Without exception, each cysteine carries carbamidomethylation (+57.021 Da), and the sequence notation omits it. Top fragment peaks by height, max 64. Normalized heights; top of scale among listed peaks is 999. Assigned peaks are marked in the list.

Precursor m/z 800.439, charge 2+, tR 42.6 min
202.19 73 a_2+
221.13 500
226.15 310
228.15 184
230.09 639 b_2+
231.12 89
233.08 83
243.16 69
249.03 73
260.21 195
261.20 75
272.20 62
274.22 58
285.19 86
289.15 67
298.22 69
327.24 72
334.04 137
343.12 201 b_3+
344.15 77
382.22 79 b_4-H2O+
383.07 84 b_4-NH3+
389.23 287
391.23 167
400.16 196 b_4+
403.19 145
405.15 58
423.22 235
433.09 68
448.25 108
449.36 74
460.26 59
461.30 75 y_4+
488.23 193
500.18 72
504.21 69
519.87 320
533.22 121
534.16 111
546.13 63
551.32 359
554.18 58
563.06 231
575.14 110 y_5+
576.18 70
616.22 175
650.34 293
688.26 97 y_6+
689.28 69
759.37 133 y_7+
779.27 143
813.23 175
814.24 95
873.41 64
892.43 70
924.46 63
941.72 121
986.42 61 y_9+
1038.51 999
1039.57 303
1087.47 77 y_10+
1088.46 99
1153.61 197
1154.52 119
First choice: TQIGLTNLALNNAEK (prob. 90%)
Modifications: none | Chemical formula: C68H118N20O24 | Theoretical neutral mass: 1598.8628 Da | Backbone bonds with an ion: 9 of 14 | Order not fixed by the main ion series: T1-Q2, N7-L8, N12-K15

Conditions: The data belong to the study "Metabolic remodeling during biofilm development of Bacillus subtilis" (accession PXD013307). Sample species: Bacillus subtilis subsp. subtilis NCIB 3610 = ATCC 6051 = DSM 10. Sample details: strain: NCIB 3610; material: pellicle biofilm cells; time: 32 h. The sample was digested using trypsin. Fragmentation used: HCD. Expect fragment mass errors of up to 0.5 m/z.